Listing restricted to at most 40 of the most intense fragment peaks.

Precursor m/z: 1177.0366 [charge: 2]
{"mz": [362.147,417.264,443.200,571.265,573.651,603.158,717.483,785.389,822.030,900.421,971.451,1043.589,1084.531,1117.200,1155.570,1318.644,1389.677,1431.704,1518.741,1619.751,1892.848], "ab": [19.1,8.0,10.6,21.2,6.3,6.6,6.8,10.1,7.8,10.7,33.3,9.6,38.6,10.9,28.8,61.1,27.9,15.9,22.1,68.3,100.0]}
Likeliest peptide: METVGSETEAYAIADTISYC(+71.04)K
Confidence in the match: 70%
Lower-ranked matches: none
Precursor neutral mass: 2352.059 Da
Annotation: b4-H2O 443.200 | y4 571.265 | y6 785.389 | y7 900.421 | y8 971.451 | y9 1084.531 | y10 1155.570 | y11 1318.644 | y12 1389.677 | y13 1518.741 | y14 1619.751 | y17 1892.848

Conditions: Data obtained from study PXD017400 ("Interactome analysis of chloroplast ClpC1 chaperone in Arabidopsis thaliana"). Sample: Arabidopsis thaliana. Recorded for this sample: material: rosette leaf, StrepTactin affinity eluate. For digestion, trypsin was used. Data were collected on Q Exactive.